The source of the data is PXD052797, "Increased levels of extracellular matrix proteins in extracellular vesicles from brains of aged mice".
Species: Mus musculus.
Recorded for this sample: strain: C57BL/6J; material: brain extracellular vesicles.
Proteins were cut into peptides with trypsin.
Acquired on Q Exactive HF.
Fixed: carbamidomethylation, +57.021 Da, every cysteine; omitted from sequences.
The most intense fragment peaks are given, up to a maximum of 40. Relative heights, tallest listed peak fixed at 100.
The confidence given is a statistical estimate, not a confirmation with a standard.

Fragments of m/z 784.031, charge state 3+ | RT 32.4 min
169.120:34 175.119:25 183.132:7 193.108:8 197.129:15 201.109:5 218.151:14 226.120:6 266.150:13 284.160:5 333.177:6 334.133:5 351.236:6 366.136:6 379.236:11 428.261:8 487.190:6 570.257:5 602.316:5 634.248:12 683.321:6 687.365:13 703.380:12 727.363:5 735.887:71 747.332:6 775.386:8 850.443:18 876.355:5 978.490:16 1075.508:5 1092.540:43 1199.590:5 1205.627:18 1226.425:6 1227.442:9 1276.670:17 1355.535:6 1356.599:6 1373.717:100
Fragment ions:
218.151  y2 +AK
333.177  y3 +D
775.386  y7
634.248  b5
747.332  b6 +I
1199.590  y11-18
Leading candidate: HMM[Oxidation]AFIEQEANEKAEEIDAK
Est. probability: 55%
Other possibilities: HM[Oxidation]MAFIEQEANEKAEEIDAK, 35%